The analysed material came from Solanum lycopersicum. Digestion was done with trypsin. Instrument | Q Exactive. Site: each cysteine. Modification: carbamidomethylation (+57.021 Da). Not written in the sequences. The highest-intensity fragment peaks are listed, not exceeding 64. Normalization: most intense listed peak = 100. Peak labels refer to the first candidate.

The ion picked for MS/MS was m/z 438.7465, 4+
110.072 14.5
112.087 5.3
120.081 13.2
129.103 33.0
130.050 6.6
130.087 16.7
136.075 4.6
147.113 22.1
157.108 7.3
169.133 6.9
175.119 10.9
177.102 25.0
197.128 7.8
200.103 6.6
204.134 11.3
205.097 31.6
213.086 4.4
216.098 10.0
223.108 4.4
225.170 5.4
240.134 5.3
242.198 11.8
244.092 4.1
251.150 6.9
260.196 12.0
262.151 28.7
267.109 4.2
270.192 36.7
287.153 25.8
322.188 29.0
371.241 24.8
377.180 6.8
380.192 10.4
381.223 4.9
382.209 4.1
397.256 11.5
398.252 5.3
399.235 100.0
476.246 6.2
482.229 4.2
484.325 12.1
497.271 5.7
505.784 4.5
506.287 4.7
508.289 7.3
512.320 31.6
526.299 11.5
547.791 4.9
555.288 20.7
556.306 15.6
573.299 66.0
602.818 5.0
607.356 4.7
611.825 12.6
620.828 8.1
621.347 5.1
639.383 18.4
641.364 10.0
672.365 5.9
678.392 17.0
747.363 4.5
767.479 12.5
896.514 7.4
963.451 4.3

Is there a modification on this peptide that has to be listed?
None.

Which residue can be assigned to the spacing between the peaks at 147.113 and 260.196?
gap=113.083; residue=leucine or isoleucine (L/I); residue mass=113.084

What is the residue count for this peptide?
14 amino acid residues.

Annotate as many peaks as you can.
- 147.113: y1 +K
- 260.196: y2 +L
- 397.256: y3 +H
- 526.299: y4 +E
- 639.383: y5 +I
- 767.479: y6 +K
- 896.514: y7 +E
- 505.784: y8^2+ +N
- 556.306: y9^2+ +T
- 620.828: y10^2+ +E
- 270.192: b2 +RL
- 399.235: b3 +E
- 512.320: b4 +I
- 641.364: b5 +E
- 129.103: y1-18
- 130.087: y1-17
- 508.289: y4-18
- 497.271: y8-17^2+
- 547.791: y9-17^2+
- 611.825: y10-18^2+
- 381.223: b3-18
- 382.209: b3-17
- 242.198: a2
- 371.241: a3
- 484.325: a4
- 216.098: internal-TN
- 244.092: internal-NE
- 251.150: internal-HL
- 267.109: internal-EH
- 380.192: internal-IEH
- 110.072: immonium H
- 112.087: immonium R-17
- 506.287: y8^2+ isotope

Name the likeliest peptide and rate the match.
RLEIETNEKIEHLK
Probability: 99%
Not ruled out: none in contention
Likely also present: GFVPVDSR [z=2] - y1 175.119, b2 205.097, y2 262.151, y3 377.180, y4 476.246, y5 573.299, y6 672.365